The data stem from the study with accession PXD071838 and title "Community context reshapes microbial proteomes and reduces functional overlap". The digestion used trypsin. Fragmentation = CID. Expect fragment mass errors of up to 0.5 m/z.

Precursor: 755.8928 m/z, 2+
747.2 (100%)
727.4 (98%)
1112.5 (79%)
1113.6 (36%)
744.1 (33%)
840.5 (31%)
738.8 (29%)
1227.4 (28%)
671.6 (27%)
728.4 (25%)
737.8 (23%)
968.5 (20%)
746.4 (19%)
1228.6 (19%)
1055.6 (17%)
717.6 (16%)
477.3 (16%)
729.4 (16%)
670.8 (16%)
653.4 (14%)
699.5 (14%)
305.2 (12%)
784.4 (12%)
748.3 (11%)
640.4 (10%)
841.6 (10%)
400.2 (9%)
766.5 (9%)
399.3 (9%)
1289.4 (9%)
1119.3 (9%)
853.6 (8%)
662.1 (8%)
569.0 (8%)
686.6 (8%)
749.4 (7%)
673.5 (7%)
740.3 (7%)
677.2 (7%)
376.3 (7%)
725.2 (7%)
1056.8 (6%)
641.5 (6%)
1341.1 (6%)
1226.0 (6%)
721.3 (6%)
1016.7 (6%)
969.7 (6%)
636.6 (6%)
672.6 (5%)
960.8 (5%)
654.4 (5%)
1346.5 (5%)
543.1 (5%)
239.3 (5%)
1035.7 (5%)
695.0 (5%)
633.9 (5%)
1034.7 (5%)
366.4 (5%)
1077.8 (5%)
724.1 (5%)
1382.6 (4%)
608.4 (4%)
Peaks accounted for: [(305.2, "y3"), (376.3, "y4"), (477.3, "y5"), (640.4, "y6"), (727.4, "y7"), (840.5, "y8"), (968.5, "y9"), (1055.6, "y10"), (1112.5, "y11"), (670.8, "y13++"), (699.5, "y14++"), (399.3, "b4"), (784.4, "b8"), (653.4, "b7-H2O"), (766.5, "b8-H2O"), (1016.7, "b10-H2O"), (747.2, "precursor-H2O++"), (728.4, "y7 13C"), (841.6, "y8 13C"), (969.7, "y9 13C"), (1056.8, "y10 13C"), (1113.6, "y11 13C")]
Ranked matches: {"IGIDGSQISYTATGK": 0.99}
Mods: none
Chemical formula: C65H107N17O24
Share of listed intensity explained: 57%
Backbone bonds with an ion: 11 of 14
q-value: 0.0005
From protein: Acetate kinase (ackA, A0A1M5T9Y3)
Protein's organism: Butyrivibrio fibrisolvens
Neutral mass: 1509.771 Da
Order not shown by the fragments: I3-D4, T13-K15